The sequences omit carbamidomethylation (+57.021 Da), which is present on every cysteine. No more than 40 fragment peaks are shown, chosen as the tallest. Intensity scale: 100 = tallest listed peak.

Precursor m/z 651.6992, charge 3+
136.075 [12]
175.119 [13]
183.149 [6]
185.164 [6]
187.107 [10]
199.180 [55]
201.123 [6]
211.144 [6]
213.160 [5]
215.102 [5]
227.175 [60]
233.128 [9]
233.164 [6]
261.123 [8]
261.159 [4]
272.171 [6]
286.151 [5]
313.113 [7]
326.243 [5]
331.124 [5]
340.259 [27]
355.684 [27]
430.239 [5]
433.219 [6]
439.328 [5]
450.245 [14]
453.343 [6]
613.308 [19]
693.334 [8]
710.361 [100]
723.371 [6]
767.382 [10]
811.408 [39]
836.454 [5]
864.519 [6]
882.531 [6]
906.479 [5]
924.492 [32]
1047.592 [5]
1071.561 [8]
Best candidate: ILLIVDNTFLTPYFQR - high, 99%
Modified residues: none
Elemental formula: C94H145N21O24
Monoisotopic mass: 1952.0771 Da
Explained intensity: 91%
Bonds covered: 10 of 15
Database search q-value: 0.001
Source protein: Cys/Met metabolism pyridoxal-phosphate-dependent protein (Cthe_2799, A3DJ69)
Location: 174-189
Protein's organism: Acetivibrio thermocellus
Residues the ladder does not order: V5-T8, F14-Q15
Peaks accounted for: 175.119 (y1), 450.245 (y3), 613.308 (y4), 710.361 (y5), 355.684 (y5++), 811.408 (y6), 924.492 (y7), 1071.561 (y8), 227.175 (b2), 340.259 (b3), 453.343 (b4), 882.531 (b8), 286.151 (y2-NH3), 433.219 (y3-NH3), 693.334 (y5-NH3), 906.479 (y7-H2O), 864.519 (b8-H2O), 199.180 (a2), 185.164 (int IV-CO), 187.107 (int VD-CO), 213.160 (int IV), 215.102 (int VD), 233.128 (int PY-CO), 233.164 (int FL-CO), 261.123 (int PY), 261.159 (int FL), 313.113 (int DNT-H2O), 326.243 (int LIV), 331.124 (int DNT), 439.328 (int LLIV), 136.075 (imm Y)

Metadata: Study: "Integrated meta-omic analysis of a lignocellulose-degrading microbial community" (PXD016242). Cells separated from substrate by centrifugation, bead-beating lysis, SDS-PAGE with each lane cut into 16 slices, in-gel trypsin digestion, C18 desalting; nanoLC-MS/MS on Q Exactive, 90 min gradient, data-dependent top-10, label-free quantification. The sample: organism: SEM1b microbial consortium (Ruminiclostridium thermocellum, Coprothermobacter proteolyticus, Methanothermobacter thermautotrophicus and others); material: cells from culture; medium: spruce cellulose medium; time: 18 h. The protein sample was treated with trypsin for digestion. MS2 spectra: HCD, acquired on Q Exactive.